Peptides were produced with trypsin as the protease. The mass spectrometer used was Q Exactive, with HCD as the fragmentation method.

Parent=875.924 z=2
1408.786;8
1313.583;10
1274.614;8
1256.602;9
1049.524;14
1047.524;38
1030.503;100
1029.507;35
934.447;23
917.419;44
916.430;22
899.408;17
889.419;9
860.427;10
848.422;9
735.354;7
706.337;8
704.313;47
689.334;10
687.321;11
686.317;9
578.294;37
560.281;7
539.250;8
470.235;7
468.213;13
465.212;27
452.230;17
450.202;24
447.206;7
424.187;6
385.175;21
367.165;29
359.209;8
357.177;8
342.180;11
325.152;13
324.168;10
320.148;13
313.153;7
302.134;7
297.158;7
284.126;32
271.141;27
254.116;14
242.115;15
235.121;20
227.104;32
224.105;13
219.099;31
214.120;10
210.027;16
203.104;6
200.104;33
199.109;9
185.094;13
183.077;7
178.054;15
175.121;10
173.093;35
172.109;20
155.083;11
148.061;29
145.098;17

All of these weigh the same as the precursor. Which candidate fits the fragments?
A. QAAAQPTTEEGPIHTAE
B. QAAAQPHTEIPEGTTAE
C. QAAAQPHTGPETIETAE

(B)

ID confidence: 99%
What each peak is:
1030.503 b10-NH3
704.313 y7
917.419 b9-NH3
1047.524 b10
578.294 int. PHTEI
173.093 int. TA
1029.507 b10-H2O
200.104 b2
227.104 int. PE
284.126 int. PEG
219.099 y2
148.061 y1
465.212 int. PHTE
271.141 b3
934.447 b9
916.430 b9-H2O
385.175 int. PEGT
172.109 a2
235.121 int. PH
452.230 b5-H2O
145.098 int. TA-CO
254.116 b3-NH3
325.152 b4-NH3
320.148 y3
185.094 int. TT-H2O
155.083 int. TA-H2O
687.321 b7-NH3
342.180 b4
214.120 int. AAA
324.168 b4-H2O
1256.602 b12-NH3
199.109 int. PE-CO
297.158 int. AQP
302.134 y3-H2O
470.235 b5
183.077 b2-NH3
203.104 int. TT